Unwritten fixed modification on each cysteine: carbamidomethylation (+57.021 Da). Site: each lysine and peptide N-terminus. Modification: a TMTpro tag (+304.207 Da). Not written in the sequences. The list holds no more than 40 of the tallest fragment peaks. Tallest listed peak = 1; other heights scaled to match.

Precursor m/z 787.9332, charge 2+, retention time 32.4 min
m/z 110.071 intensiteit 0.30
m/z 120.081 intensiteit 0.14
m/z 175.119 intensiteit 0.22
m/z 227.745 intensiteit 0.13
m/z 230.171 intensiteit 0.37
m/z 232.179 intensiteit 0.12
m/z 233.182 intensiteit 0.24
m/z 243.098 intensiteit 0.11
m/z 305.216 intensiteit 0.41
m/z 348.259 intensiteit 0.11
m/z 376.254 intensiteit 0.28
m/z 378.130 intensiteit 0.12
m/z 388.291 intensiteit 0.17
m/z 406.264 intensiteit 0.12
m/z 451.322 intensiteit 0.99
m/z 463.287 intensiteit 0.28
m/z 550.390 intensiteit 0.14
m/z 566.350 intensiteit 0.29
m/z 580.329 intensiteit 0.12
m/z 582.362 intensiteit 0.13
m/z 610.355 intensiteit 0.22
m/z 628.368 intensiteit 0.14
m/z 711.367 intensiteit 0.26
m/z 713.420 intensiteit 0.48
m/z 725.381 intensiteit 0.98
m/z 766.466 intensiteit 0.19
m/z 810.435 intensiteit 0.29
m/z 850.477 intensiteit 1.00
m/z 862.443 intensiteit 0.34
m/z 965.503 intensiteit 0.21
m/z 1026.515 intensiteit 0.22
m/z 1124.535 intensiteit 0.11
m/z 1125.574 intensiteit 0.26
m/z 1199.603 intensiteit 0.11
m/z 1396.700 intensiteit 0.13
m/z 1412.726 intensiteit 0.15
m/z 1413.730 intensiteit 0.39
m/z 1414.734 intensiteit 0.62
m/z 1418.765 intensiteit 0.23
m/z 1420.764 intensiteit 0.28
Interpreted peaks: 451.32 -> y1 +K, 566.35 -> y2 +D, 713.42 -> y3 +F, 850.48 -> y4 +H, 965.50 -> y5 +N[+0.9840], 1199.60 -> y7 +SF, 376.25 -> b1 +A, 463.29 -> b2 +S, 610.36 -> b3 +F, 725.38 -> b4 +N[+0.9840], 862.44 -> b5 +H, 1124.54 -> b7 +FD, 348.26 -> a1, 582.36 -> a3, 110.07 -> immonium H, 120.08 -> immonium F, 305.22 -> whole tag
Interpretation: ASFN[+0.9840]HFDK
Probability correct: 90%
Lower-ranked matches: none
Modifications: deamidation on N4
Formula: C60[13C]14H109N13[15N]4O20
Matched intensity: 56%
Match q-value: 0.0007
Protein: Alpha-actinin-4 (ACTN4, O43707)
Organism: Homo sapiens
Neutral mass: 1573.852 Da
Order taken from the database: none

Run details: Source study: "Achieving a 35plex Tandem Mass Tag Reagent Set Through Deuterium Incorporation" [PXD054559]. Sample organism: Homo sapiens. Recorded for this sample: material: cells. Cleaved with trypsin. For these spectra the fragmentation method was HCD.